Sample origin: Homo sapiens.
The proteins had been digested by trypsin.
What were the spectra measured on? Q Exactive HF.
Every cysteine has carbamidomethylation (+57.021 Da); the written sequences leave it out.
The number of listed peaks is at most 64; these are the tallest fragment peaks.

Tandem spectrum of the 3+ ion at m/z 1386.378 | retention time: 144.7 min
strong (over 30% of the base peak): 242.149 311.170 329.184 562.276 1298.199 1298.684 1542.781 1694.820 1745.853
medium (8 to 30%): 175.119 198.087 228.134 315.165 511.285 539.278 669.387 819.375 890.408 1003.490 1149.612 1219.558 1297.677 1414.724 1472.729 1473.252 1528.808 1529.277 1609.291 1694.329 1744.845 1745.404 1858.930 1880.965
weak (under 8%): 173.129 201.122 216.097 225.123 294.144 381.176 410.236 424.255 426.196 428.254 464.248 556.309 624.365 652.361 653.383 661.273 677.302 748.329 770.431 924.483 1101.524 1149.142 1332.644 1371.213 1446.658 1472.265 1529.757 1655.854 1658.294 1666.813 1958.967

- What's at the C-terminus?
  Arginine, written R.

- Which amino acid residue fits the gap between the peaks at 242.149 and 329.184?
  A gap of 87.035 fits serine (S), residue mass 87.032.

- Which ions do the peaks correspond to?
  175.119 is y1, 562.276 is y4, 677.302 is y5, 748.329 is y6, 819.375 is y7, 890.408 is y8, 1003.490 is y9, 1219.558 is y11, 1332.644 is y12, 1542.781 is y14, 1655.854 is y15, 1880.965 is y18, 1149.142 is y21++, 1297.677 is y24++, 1371.213 is y25++, 1414.724 is y26++, 1472.265 is y27++, 1528.808 is y28++, 1694.329 is y31++, 1744.845 is y32++, 242.149 is b2, 329.184 is b3, 556.309 is b5, 669.387 is b6, 770.431 is b7, 1101.524 is b10, 225.123 is b2-NH3, 311.170 is b3-H2O, 424.255 is b4-H2O, 539.278 is b5-NH3, 652.361 is b6-NH3, 924.483 is b9-NH3, 198.087 is int(QS-H2O), 201.122 is int(SL), 216.097 is int(QS), 228.134 is int(LN), 315.165 is int(SLN), 653.383 is int(PLLSEL), 1694.820 is y31++ 13C

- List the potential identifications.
  LQSLNLTGNCLDSFPAELFRPGALPLLSELAAADNCLR [99%]

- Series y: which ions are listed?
  y1, y4, y5, y6, y7, y8, y9, y11, y12, y14, y15, y18, y21, y24, y25, y26, y27, y28, y31 and y32.

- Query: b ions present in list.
  b2, b3, b5, b6, b7 and b10.